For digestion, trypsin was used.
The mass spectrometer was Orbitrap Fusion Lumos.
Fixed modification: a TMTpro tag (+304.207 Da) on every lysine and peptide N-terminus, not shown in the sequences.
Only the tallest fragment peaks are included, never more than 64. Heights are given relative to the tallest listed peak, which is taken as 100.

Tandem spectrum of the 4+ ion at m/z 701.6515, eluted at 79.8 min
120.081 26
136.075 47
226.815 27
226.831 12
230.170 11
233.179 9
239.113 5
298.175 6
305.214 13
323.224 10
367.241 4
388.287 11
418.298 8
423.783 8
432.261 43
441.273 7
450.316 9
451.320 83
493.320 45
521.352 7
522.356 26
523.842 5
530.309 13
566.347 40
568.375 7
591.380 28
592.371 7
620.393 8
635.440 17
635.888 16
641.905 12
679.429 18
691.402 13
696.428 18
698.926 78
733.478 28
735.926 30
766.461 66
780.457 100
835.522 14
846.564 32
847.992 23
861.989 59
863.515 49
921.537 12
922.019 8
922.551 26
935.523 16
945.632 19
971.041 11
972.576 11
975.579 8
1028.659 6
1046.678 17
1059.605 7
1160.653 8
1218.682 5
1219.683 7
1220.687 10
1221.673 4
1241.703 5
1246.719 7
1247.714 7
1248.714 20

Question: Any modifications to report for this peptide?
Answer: No, none to report.

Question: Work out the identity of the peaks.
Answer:
* 451.320 = y1
* 566.347 = y2
* 679.429 = y3
* 766.461 = y4
* 863.515 = y5
* 432.261 = y5 2+
* 493.320 = b3 2+
* 591.380 = b5 2+
* 641.905 = b6 2+
* 698.926 = b8 2+
* 780.457 = b9 2+
* 861.989 = b10 2+
* 935.523 = b11 2+
* 971.041 = b12 2+
* 298.175 = internal PVT
* 120.081 = imm F
* 136.075 = imm Y
* 305.214 = cleaved tag

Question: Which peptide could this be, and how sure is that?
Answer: FTKPVTGGYYFAPSLDK
Confidence in the match: near certain
Probable co-eluting peptide: ITTLLVTHSEALAK [z=3] - y2 522.356, b3 620.393, y3 635.440, b4 733.478, y5 835.522, b5 846.564, y6 922.551, b6 945.632, b7 1046.678, y7 1059.605, y8 1160.653